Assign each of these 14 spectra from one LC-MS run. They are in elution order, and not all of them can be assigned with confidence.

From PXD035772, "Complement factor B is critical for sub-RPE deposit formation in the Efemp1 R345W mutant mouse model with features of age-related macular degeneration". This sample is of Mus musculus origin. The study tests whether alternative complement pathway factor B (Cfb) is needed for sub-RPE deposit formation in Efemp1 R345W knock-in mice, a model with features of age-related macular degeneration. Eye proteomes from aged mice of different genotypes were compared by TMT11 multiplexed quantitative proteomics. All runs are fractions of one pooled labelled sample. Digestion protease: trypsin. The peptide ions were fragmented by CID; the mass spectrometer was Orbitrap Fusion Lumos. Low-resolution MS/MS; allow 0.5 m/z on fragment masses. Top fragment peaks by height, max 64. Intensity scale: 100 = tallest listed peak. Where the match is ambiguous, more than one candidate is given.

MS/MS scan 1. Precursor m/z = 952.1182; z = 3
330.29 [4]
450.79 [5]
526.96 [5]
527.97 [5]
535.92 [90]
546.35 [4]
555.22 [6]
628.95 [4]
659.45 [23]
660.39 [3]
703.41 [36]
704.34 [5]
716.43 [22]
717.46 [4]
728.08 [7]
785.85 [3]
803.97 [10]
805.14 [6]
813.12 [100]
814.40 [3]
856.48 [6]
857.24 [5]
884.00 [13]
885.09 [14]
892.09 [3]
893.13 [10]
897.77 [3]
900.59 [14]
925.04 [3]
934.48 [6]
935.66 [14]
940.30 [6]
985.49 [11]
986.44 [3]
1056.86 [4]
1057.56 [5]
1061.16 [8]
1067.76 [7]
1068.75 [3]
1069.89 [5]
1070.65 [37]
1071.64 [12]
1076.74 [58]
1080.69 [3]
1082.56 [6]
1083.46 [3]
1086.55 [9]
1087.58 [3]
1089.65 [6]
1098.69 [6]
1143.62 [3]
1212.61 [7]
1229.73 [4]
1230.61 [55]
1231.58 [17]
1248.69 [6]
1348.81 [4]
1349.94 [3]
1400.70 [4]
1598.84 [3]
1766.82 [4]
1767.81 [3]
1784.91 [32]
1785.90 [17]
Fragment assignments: 330.29 [y4^2]; 450.79 [y7^2]; 535.92 [y9^2]; 628.95 [y11^2]; 659.45 [y4]; 660.39 [y4+i]; 703.41 [b5]; 704.34 [b5+i]; 716.43 [y5]; 717.46 [y5+i]; 728.08 [y13^2]; 803.97 [y15-18^2]; 813.12 [y15^2]; 856.48 [y16^2]; 884.00 [b17-18^2]; 885.09 [y17^2]; 893.13 [b17^2]; 900.59 [y7]; 935.66 [y18^2]; 985.49 [b8]; 986.44 [b8+i]; 1061.16 [b21-18^2]; 1067.76 [y21-18^2]; 1070.65 [y9]; 1071.64 [y9+i]; 1076.74 [y21^2]; 1086.55 [b9]; 1087.58 [b9+i]; 1089.65 [b22-18^2]; 1098.69 [b22^2]; 1143.62 [b10]; 1212.61 [b11-18]; 1230.61 [b11]; 1231.58 [b11+i]; 1400.70 [b13]; 1598.84 [b15]; 1766.82 [b17-18]; 1784.91 [b17]; 1785.90 [b17+i]
Best match: [TMT6plex]-GDDGEPGQTGSP[Oxidation]GPTGEP[Oxidation]GPSGP[Oxidation]P[Oxidation]GK[TMT6plex]
Conf.: more likely than not, 70%
Next best: none found

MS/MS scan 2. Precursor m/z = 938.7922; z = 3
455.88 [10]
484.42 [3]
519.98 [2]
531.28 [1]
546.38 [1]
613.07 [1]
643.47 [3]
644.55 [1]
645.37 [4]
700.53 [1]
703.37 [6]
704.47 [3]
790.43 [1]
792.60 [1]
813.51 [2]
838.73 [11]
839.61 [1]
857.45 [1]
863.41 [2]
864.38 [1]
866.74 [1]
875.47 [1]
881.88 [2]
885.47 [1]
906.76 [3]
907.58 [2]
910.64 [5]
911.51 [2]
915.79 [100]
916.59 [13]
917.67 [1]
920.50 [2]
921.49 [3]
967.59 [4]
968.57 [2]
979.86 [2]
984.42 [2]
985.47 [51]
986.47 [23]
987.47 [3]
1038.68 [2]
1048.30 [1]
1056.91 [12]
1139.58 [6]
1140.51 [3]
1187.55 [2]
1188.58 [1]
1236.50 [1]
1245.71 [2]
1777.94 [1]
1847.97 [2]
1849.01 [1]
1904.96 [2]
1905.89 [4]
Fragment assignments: 455.88 [y7^2]; 484.42 [y8^2]; 531.28 [b3]; 643.47 [y4]; 644.55 [y4+i]; 703.37 [b5]; 704.47 [b5+i]; 813.51 [y6]; 838.73 [y16^2]; 857.45 [b7]; 906.76 [y18-18^2]; 910.64 [y7]; 911.51 [y7+i]; 915.79 [y18^2]; 967.59 [y8]; 968.57 [y8+i]; 985.47 [b8]; 986.47 [b8+i]; 1038.68 [y9]; 1056.91 [y21^2]; 1139.58 [b10]; 1140.51 [b10+i]
Best match: [TMT6plex]-GEDGDPGQPGPP[Oxidation]GPSGEAGPP[Oxidation]GPP[Oxidation]GK[TMT6plex]
Conf.: more likely than not, 65%
Next best: none found

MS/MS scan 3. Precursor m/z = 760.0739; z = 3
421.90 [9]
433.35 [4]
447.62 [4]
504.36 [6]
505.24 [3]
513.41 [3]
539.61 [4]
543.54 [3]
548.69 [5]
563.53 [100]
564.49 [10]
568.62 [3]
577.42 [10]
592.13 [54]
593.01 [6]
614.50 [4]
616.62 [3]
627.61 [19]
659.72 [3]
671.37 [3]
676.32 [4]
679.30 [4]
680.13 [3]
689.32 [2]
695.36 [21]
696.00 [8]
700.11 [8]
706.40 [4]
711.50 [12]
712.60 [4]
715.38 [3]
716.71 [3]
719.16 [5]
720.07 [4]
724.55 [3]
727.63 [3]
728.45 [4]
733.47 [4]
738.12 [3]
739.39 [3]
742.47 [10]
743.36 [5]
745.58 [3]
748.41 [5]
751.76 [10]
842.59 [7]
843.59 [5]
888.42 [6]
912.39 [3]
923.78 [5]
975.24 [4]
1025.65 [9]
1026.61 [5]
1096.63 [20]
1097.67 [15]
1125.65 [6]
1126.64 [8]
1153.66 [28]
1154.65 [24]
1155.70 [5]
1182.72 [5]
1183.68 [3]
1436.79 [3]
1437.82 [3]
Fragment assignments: 421.90 [y7^2]; 433.35 [y2]; 504.36 [y3]; 563.53 [y10^2]; 577.42 [b11^2]; 592.13 [y11^2]; 627.61 [y12^2]; 671.37 [b5]; 728.45 [y6-17]; 745.58 [y6]; 842.59 [y7]; 1025.65 [b9]; 1026.61 [b9+i]; 1096.63 [b10]; 1097.67 [b10+i]; 1125.65 [y10]; 1153.66 [b11]; 1154.65 [b11+i]; 1182.72 [y11]; 1183.68 [y11+i]; 1436.79 [b14]; 1437.82 [b14+i]
Best match: [TMT6plex]-TGP[Oxidation]P[Oxidation]GPSGIAGP[Oxidation]P[Oxidation]GPP[Oxidation]GAAGK[TMT6plex]
Conf.: more likely than not, 65%
Next best: [TMT6plex]-TGPP[Oxidation]GP[Oxidation]SGIAGP[Oxidation]P[Oxidation]GPP[Oxidation]GAAGK[TMT6plex] - less likely, 10%
The site of the modification is ambiguous.

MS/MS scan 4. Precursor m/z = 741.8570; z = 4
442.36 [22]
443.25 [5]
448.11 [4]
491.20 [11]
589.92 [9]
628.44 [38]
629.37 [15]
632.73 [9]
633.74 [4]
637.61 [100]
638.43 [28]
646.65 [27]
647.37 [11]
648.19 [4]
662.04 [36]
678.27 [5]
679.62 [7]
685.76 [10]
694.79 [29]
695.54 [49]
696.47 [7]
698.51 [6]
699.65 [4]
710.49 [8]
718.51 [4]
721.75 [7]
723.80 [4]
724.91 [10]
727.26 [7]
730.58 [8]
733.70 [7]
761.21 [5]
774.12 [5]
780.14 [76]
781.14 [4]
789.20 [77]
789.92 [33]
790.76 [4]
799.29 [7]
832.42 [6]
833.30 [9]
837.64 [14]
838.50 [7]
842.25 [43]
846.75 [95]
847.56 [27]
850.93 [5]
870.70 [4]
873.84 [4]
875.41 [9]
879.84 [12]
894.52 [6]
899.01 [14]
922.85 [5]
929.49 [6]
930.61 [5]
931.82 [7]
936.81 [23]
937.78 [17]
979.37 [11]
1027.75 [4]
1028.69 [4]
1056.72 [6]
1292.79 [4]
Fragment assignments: 442.36 [y4]; 443.25 [y4+i]; 589.92 [b10^2]; 628.44 [y6]; 637.61 [y12^2]; 646.65 [b11^2]; 685.76 [y20^3 or y13-18^2]; 694.79 [y13^2]; 789.20 [b14^2]; 837.64 [y16^2 or b15-18^2]; 846.75 [b15^2]; 875.41 [b16^2]; 879.84 [b24^3]; 929.49 [y9]; 979.37 [y19^2]; 1027.75 [y20^2]
Best match: [TMT6plex]-GERGPQGPP[Oxidation]GLP[Oxidation]GDDGMRGEDGEIGPR
Conf.: more likely than not, 65%
Next best: none found

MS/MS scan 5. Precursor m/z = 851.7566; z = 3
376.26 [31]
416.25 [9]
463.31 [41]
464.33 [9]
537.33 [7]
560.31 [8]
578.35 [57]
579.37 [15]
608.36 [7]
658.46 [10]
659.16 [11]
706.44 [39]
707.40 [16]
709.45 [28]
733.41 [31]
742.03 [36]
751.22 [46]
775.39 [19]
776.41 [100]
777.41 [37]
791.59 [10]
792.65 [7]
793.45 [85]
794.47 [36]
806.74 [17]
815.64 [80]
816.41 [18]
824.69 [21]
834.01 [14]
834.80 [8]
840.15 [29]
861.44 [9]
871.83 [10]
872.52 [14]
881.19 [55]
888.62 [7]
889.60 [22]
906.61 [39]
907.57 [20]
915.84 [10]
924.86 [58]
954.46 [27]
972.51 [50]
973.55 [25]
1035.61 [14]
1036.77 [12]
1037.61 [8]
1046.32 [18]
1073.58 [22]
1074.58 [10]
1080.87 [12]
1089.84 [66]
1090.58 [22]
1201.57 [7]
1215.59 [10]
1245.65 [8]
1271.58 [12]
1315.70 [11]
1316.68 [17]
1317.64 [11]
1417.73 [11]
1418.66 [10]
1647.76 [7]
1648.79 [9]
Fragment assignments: 376.26 [y1]; 463.31 [y2]; 464.33 [y2+i]; 537.33 [b9^2]; 560.31 [y3-18]; 578.35 [y3]; 579.37 [y3+i]; 659.16 [b12^2]; 706.44 [y4]; 707.40 [y4+i]; 709.45 [b13^2]; 775.39 [y5-18]; 776.41 [b6]; 777.41 [b6+i]; 791.59 [y13^2]; 793.45 [y5]; 794.47 [y5+i]; 815.64 [b15-18^2]; 824.69 [b15^2]; 881.19 [b16^2]; 888.62 [y6-18]; 889.60 [y15^2]; 906.61 [y6]; 907.57 [y6+i]; 924.86 [b17^2]; 954.46 [b8-18 or y16^2]; 972.51 [b8]; 973.55 [b8+i]; 1035.61 [y7]; 1036.77 [y7+i]; 1046.32 [b19^2]; 1073.58 [b9]; 1074.58 [b9+i]; 1089.84 [b20^2]; 1245.65 [b11]; 1316.68 [b12]; 1317.64 [b12+i]; 1417.73 [b13]; 1418.66 [b13+i]; 1647.76 [b15]; 1648.79 [b15+i]
Best match: [TMT6plex]-SSGEGEPVTGDATTELSQDSK[TMT6plex]
Conf.: almost certain, 99%
Next best: none found
Bonds covered: 13 of 20 | Taxon: Mus musculus | Termini: one end was not made by the enzyme | Order not fixed by the main ion series: S1-E6, P7-V8, G10-D11

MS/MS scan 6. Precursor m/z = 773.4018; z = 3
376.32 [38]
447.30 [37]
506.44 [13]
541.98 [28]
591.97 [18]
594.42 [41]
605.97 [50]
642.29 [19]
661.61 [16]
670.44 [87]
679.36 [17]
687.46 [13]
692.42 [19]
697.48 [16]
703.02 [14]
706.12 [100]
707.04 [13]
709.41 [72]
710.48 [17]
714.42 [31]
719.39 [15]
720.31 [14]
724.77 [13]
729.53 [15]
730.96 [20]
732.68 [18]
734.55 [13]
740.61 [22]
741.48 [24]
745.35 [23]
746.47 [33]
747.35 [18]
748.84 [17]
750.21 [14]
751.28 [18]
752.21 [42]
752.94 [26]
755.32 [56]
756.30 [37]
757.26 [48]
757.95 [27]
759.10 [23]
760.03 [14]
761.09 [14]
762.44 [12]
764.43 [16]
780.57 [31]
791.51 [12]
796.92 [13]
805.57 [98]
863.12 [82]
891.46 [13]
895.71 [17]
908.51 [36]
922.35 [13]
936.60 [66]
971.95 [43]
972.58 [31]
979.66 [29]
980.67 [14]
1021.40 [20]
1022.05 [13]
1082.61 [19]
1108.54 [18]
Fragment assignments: 376.32 [y1]; 447.30 [y2]; 506.44 [b7^2]; 541.98 [b8^2]; 594.42 [y3]; 605.97 [b9^2]; 670.44 [b10^2]; 679.36 [b5]; 692.42 [y4-17]; 706.12 [b11^2]; 709.41 [y4]; 710.48 [y4+i]; 761.09 [b12-18^2]; 762.44 [y5-18]; 780.57 [y5]; 805.57 [b13^2]; 863.12 [b14^2]; 908.51 [y6]; 936.60 [b15^2]; 971.95 [b16^2]; 979.66 [y7]; 980.67 [y7+i]; 1082.61 [b8]; 1108.54 [y8]
Best match: [TMT6plex]-AHAAVW[Dioxidation]NAQEAQADFAK[TMT6plex]
Conf.: highly likely, 85%
Next best: none found
Bonds covered: 11 of 16 | Taxon: Mus musculus | Order not fixed by the main ion series: A1-V5, W6-N7

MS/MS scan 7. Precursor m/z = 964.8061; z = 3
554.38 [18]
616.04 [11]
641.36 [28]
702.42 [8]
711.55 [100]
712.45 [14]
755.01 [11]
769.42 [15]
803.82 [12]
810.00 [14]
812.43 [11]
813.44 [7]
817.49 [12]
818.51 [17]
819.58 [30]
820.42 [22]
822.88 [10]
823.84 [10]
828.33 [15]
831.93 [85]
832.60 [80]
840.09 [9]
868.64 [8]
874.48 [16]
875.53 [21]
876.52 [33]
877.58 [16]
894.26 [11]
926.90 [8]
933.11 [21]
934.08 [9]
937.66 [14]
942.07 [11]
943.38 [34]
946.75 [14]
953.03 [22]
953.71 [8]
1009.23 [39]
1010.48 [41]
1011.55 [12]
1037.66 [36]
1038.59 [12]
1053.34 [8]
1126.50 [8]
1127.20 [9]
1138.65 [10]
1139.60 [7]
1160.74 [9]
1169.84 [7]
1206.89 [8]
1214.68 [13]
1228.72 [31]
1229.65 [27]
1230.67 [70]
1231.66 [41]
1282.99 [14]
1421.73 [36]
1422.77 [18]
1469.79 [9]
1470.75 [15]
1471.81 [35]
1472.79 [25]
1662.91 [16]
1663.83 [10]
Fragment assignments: 554.38 [y6]; 616.04 [b11^2]; 641.36 [y7]; 702.42 [y16-18^2]; 711.55 [y16^2]; 712.45 [y8]; 755.01 [y17^2]; 769.42 [y9]; 819.58 [b6]; 831.93 [y19^2]; 875.53 [y20^2]; 876.52 [b7]; 877.58 [b7+i]; 933.11 [b18-18^2]; 942.07 [b18^2]; 1009.23 [y23^2]; 1010.48 [y12]; 1011.55 [y12+i]; 1037.66 [y24^2]; 1138.65 [y13]; 1139.60 [y13+i]; 1230.67 [b11]; 1231.66 [b11+i]; 1282.99 [b27^2]; 1421.73 [y16]; 1422.77 [y16+i]; 1471.81 [b14]; 1472.79 [b14+i]; 1662.91 [y19]; 1663.83 [y19+i]
Best match: [TMT6plex]-GFSGLQGPP[Oxidation]GSPGSPGEQGPSGASGPAGPR
Conf.: less likely, 35%
Next best: none found

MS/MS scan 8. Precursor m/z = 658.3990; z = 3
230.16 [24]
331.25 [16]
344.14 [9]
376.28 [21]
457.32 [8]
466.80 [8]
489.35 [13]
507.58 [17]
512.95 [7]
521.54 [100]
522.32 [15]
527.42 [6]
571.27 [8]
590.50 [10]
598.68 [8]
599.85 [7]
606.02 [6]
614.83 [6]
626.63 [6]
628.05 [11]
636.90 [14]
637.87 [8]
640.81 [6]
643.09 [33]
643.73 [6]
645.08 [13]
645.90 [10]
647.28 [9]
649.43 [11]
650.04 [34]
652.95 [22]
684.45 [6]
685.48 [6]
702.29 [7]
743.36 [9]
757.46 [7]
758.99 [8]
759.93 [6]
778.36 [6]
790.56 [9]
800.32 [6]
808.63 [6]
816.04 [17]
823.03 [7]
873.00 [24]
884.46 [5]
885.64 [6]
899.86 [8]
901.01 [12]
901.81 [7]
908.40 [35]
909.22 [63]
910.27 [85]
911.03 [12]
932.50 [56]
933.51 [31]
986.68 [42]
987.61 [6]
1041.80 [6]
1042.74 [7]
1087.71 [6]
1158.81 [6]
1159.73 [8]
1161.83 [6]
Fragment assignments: 344.14 [b1]; 376.28 [y1]; 457.32 [b2]; 466.80 [y6^2]; 489.35 [y2]; 521.54 [b5^2]; 571.27 [b3]; 598.68 [b7^2]; 649.43 [y3]; 684.45 [b4]; 743.36 [b9^2]; 758.99 [y9^2]; 778.36 [y4]; 790.56 [b10-18^2]; 932.50 [y6]; 933.51 [y6+i]; 1041.80 [b5]
Best match: [TMT6plex]-NLNLK[TMT6plex]PGEC[Carbamidomethyl]LK[TMT6plex]
Conf.: almost certain, 99%
Next best: none found
Bonds covered: 9 of 10 | Taxon: Mus musculus | Termini: one end was not made by the enzyme | Order not fixed by the main ion series: P6-G7

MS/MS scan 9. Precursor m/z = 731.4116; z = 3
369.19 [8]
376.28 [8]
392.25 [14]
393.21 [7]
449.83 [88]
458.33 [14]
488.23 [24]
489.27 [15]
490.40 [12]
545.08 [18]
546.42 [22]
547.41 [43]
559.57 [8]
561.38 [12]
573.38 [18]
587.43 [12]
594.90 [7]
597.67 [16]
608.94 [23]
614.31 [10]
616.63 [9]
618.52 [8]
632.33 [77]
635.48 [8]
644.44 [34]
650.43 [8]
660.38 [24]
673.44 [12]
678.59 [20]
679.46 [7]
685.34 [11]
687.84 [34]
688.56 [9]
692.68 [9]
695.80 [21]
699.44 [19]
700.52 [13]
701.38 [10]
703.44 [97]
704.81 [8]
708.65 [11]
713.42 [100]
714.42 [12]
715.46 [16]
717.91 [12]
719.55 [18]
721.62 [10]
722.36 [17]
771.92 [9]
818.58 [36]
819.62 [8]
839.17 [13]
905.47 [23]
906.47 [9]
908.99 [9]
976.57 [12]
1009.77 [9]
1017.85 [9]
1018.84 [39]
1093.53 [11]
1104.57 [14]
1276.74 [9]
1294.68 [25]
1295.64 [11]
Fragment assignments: 392.25 [b3^2 or y3-17]; 449.83 [b4^2]; 545.08 [b5^2]; 559.57 [a1]; 573.38 [b6^2]; 587.43 [b1]; 608.94 [b7^2]; 632.33 [y5-18]; 635.48 [b8-18^2]; 644.44 [b8^2]; 650.43 [y5]; 687.84 [b9^2]; 703.44 [y6-18]; 771.92 [b11^2]; 818.58 [y7]; 905.47 [y8]; 906.47 [y8+i]; 976.57 [y9]; 1009.77 [b15^2]; 1104.57 [y11]; 1294.68 [y12]; 1295.64 [y12+i]
Best match: [TMT6plex]-K[TMT6plex]PVDW[Trp->Kynurenin]GAASPAIQSFR
Conf.: highly likely, 90%
Next best: none found
Bonds covered: 9 of 15 | Taxon: Mus musculus | Order not fixed by the main ion series: P2-D4, P10-A11, I12-F15

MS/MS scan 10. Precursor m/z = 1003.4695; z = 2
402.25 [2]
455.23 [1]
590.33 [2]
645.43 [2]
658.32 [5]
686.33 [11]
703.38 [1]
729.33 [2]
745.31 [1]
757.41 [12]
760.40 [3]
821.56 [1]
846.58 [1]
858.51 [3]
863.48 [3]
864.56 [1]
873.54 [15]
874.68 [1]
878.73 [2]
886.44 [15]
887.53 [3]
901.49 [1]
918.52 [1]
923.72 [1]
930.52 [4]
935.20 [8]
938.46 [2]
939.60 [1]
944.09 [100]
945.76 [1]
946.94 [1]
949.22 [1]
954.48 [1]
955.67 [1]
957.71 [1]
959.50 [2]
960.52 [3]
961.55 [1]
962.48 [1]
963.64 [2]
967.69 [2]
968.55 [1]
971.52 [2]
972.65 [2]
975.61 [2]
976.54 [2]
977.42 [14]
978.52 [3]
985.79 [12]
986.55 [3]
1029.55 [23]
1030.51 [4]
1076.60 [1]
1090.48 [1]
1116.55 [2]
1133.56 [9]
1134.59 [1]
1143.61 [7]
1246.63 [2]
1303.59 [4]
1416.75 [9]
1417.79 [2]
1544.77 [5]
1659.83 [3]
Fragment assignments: 590.33 [y5]; 686.33 [y6-17]; 703.38 [y6]; 760.40 [b5]; 863.48 [y7]; 864.56 [y7+i]; 873.54 [b6]; 874.68 [b6+i]; 930.52 [b7]; 959.50 [y8-18]; 960.52 [y8-17]; 961.55 [y8-17+i]; 977.42 [y8]; 978.52 [y8+i]; 1029.55 [b8]; 1030.51 [b8+i]; 1116.55 [y10-17]; 1133.56 [y10]; 1134.59 [y10+i]; 1143.61 [b9]; 1303.59 [b10]; 1416.75 [b11]; 1417.79 [b11+i]; 1544.77 [b12]; 1659.83 [b13]
Best match: [TMT6plex]-GDQDDLGVNC[Carbamidomethyl]LQN[Deamidated]NLT
Conf.: highly likely, 85%
Next best: [TMT6plex]-GDQDDLGVNC[Carbamidomethyl]LQNN[Deamidated]LT - less likely, 10%
The site of the modification is ambiguous.
Bonds covered: 9 of 15 | Taxon: Mus musculus | Order not fixed by the main ion series: G1-D5, N14-T16

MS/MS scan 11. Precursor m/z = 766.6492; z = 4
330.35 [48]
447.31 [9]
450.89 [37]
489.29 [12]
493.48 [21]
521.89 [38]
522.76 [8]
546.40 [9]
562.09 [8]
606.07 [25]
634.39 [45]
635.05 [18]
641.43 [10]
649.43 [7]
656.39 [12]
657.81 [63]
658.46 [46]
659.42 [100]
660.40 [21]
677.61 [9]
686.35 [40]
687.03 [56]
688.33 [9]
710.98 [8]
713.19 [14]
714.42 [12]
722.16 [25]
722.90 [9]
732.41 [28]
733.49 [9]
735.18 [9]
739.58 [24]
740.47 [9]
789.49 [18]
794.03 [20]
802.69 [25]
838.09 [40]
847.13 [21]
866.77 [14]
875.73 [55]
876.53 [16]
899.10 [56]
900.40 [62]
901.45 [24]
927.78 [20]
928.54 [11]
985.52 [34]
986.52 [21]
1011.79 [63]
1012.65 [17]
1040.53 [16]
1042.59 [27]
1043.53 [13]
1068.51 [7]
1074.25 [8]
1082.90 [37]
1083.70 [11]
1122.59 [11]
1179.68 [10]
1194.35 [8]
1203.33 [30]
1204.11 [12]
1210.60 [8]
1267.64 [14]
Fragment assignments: 330.35 [y4^2]; 450.89 [y7^2]; 489.29 [b3 or y2]; 546.40 [y3]; 641.43 [y4-18]; 657.81 [y11^2]; 659.42 [y4]; 660.40 [y4+i]; 686.35 [y12^2]; 732.41 [b6]; 733.49 [b6+i]; 739.58 [b15^2]; 789.49 [b7]; 794.03 [y15^2]; 838.09 [b18-18^2]; 847.13 [b18^2]; 875.73 [b19^2]; 899.10 [y17^2]; 900.40 [y7]; 901.45 [y7+i]; 927.78 [y18^2]; 985.52 [b9]; 986.52 [b9+i]; 1011.79 [y20^2]; 1040.53 [y21^2]; 1042.59 [b10]; 1043.53 [b10+i]; 1082.90 [b23^2]; 1194.35 [b26-18^2]; 1203.33 [b26^2]; 1210.60 [b12]; 1267.64 [b13]
Best match: [TMT6plex]-GSDGSVGPVGPAGPIGSAGPP[Oxidation]GFP[Oxidation]GAP[Oxidation]GP[Oxidation]K[TMT6plex]
Conf.: less likely, 35%
Next best: none found

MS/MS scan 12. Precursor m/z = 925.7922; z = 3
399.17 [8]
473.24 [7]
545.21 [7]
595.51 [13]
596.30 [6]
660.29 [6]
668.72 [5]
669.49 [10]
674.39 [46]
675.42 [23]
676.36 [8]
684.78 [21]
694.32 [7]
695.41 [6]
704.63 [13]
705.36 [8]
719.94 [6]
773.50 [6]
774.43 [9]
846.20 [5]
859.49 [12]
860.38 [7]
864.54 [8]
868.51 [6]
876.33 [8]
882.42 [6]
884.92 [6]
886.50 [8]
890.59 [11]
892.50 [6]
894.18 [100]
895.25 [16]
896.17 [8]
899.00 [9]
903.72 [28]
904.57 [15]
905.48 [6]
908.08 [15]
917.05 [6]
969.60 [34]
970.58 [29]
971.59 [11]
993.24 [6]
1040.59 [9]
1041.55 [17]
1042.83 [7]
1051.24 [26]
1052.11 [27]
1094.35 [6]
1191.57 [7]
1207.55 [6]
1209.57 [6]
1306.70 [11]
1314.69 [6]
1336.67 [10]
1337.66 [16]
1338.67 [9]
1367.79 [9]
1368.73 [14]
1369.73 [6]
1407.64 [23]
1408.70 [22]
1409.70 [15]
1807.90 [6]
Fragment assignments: 674.39 [y6]; 675.42 [y6+i]; 684.78 [y13^2]; 704.63 [b11^2]; 705.36 [a5]; 719.94 [y14^2]; 773.50 [y7]; 864.54 [b6]; 894.18 [b15-18^2]; 903.72 [b15^2]; 969.60 [y9]; 1040.59 [y10]; 1051.24 [b18^2]; 1094.35 [b8]; 1336.67 [b10]; 1367.79 [y13]; 1407.64 [b11]; 1408.70 [b11+i]
Best match: [TMT6plex]-DETASMETLEAPTEAPVVPTDVSR with an M+1 precursor
Conf.: highly likely, 90%
Next best: none found
Bonds covered: 8 of 23 | Taxon: Mus musculus | Order not fixed by the main ion series: D1-M6, E7-T8, L9-E10, P12-E14, P16-V17, P19-R24

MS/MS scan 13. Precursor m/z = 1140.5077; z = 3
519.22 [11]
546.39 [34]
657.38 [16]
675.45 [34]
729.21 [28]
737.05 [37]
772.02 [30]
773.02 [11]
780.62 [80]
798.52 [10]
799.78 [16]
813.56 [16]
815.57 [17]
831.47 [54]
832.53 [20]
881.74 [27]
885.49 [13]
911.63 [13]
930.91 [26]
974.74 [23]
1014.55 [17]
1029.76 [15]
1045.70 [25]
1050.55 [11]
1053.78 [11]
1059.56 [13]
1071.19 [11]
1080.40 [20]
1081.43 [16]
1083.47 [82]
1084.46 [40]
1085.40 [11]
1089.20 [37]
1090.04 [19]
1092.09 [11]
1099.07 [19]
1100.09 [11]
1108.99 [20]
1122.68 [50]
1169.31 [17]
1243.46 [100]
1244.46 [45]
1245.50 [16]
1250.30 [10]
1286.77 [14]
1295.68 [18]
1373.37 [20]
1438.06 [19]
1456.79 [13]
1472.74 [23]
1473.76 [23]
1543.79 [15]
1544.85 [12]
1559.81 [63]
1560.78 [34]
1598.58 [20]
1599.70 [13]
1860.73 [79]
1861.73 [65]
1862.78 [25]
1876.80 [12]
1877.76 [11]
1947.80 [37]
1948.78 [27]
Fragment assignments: 546.39 [y3]; 657.38 [y4-18]; 675.45 [y4]; 737.05 [y12^2]; 780.62 [y13^2]; 813.56 [y6-18]; 831.47 [y6]; 832.53 [y6+i]; 911.63 [y15^2]; 930.91 [b13^2]; 974.74 [b14^2]; 1045.70 [y8]; 1071.19 [b16-18^2]; 1083.47 [b7]; 1084.46 [b7+i]; 1089.20 [y18^2]; 1169.31 [y19^2]; 1243.46 [b8]; 1244.46 [b8+i]; 1373.37 [b22^2]; 1438.06 [y23^2 or b23^2]; 1472.74 [y12]; 1473.76 [y12+i]; 1559.81 [y13]; 1560.78 [y13+i]; 1598.58 [b11]; 1599.70 [b11+i]; 1860.73 [b13]; 1861.73 [b13+i]; 1947.80 [b14]; 1948.78 [b14+i]
Best match: [TMT6plex]-EGEC[Carbamidomethyl]C[Carbamidomethyl]AFC[Carbamidomethyl]PEEYVSPNSEDVGVEGP[Oxidation]K[TMT6plex]
Conf.: about even, 40%
Next best: none found

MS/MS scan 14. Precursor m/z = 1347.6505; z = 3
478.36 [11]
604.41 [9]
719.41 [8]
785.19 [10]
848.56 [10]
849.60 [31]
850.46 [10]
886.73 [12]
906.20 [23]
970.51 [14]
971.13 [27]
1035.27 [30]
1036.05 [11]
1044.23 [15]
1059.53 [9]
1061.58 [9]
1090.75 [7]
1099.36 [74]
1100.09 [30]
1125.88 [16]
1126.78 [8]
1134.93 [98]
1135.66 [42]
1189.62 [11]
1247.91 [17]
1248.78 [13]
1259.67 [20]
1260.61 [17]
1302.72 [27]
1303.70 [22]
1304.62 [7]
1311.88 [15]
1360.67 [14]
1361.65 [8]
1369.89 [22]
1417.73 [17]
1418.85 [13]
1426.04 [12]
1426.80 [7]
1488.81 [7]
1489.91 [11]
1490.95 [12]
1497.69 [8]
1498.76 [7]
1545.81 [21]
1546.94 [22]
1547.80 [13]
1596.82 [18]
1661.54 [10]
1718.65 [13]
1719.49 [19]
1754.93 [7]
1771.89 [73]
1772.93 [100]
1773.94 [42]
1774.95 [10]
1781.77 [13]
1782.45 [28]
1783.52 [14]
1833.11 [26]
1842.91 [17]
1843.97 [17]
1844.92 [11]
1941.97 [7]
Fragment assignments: 478.36 [b2]; 604.41 [y3]; 719.41 [y4]; 785.19 [b12^2]; 848.56 [y5]; 849.60 [b13^2]; 886.73 [y14^2]; 906.20 [b14^2]; 970.51 [b15^2]; 1035.27 [b16^2]; 1059.53 [b7]; 1061.58 [y7]; 1090.75 [b17-18^2]; 1099.36 [b17^2]; 1134.93 [b18^2]; 1189.62 [y8]; 1247.91 [b20^2]; 1259.67 [b9]; 1260.61 [b9+i]; 1302.72 [y9]; 1303.70 [y9+i]; 1360.67 [b10]; 1361.65 [b10+i]; 1369.89 [b23^2]; 1417.73 [y10]; 1418.85 [y10+i]; 1426.04 [b24^2]; 1488.81 [y11]; 1497.69 [b11]; 1498.76 [b11+i]; 1545.81 [y12]; 1546.94 [y26-18^2 or b26^2]; 1596.82 [b27^2]; 1661.54 [b28^2]; 1718.65 [b29^2]; 1754.93 [y14-17]; 1771.89 [y14]; 1772.93 [y30-18^2]; 1781.77 [y30^2]; 1833.11 [b31^2]; 1842.91 [y15]; 1843.97 [y15+i]
Best match: [TMT6plex]-TFPPEEEAETHAELEEQ[Deamidated]APEGADIQNVEDEVK[TMT6plex] with an M+1 precursor
Conf.: more likely than not, 80%
Next best: [TMT6plex]-TFPPEEEAETHAELEEQAPEGADIQNVEDEVK[TMT6plex] with an M+2 precursor - less likely, 10%
The extra dalton could be deamidation or an isotope peak.
Taxon: Mus musculus